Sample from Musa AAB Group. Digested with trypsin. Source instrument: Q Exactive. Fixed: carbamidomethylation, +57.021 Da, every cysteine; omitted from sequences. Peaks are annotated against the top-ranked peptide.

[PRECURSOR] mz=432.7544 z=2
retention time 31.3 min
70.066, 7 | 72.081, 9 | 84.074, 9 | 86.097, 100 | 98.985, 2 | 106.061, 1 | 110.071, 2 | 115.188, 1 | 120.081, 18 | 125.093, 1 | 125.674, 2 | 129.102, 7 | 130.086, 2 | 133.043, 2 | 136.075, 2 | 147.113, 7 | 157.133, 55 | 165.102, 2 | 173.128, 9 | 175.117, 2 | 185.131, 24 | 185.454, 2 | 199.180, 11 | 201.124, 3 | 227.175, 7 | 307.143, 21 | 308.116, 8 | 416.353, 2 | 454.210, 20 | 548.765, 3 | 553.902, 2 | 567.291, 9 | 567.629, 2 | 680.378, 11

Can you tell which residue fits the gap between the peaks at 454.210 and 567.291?
The gap is 113.081, which matches leucine or isoleucine (L/I), residue mass 113.084.

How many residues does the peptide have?
It has 7 residues.

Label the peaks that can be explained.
[(147.113, "y1"), (307.143, "y2"), (454.210, "y3"), (567.291, "y4"), (680.378, "y5"), (185.131, "b2"), (129.102, "y1-H2O"), (130.086, "y1-NH3"), (157.133, "a2"), (199.180, "int II-CO"), (227.175, "int II"), (86.097, "L/I immonium"), (120.081, "F immonium"), (133.043, "C(cam) immonium")]

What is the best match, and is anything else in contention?
AIIIFCK - high, 99%

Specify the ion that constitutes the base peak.
You are looking at L/I immonium at m/z 86.097, which corresponds to the immonium ion of leucine or isoleucine.